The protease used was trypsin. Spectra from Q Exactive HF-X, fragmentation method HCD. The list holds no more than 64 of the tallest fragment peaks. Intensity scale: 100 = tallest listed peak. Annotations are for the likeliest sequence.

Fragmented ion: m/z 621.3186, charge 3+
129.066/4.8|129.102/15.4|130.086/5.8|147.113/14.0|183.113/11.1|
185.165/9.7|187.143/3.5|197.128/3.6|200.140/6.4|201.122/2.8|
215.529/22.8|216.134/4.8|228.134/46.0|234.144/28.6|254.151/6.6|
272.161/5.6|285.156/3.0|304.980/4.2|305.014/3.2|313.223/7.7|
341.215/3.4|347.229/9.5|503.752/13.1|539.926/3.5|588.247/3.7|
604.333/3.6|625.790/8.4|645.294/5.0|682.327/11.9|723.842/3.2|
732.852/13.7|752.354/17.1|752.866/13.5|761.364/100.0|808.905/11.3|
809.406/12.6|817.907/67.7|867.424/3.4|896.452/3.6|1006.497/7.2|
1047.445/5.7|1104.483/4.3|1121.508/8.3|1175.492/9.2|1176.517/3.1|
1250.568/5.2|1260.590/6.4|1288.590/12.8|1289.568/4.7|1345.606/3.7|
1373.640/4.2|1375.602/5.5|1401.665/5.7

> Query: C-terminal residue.
Lysine, i.e. K.

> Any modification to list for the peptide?
No, none.

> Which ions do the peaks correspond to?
{"129.066": "b2+", "129.102": "y1-H2O+", "130.086": "y1-NH3+", "147.113": "y1+", "183.113": "int(LS-H2O)", "200.140": "a3+", "201.122": "int(LS)", "216.134": "y2-H2O+", "228.134": "b3+", "234.144": "y2+", "254.151": "int(LGT-H2O)", "272.161": "int(LGT)", "313.223": "a4+", "341.215": "b4+", "347.229": "y3+", "503.752": "y8++", "604.333": "y5+", "625.790": "y10++", "682.327": "y11++", "723.842": "y12-H2O++", "732.852": "y12++", "752.354": "y13-H2O++", "761.364": "y13++", "808.905": "y14-H2O++", "809.406": "y14-H2O++ iso1", "817.907": "y14++", "1006.497": "y8+", "1104.483": "y9-NH3+", "1121.508": "y9+", "1250.568": "y10+"}

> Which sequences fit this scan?
AGVLGTLEDMRDEQLSK
Probability: 0.99
Lower-ranked matches: none found

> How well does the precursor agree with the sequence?
From the calculated m/z, 621.3157, an error of +4.7 ppm follows.

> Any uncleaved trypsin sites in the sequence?
1, namely after R11.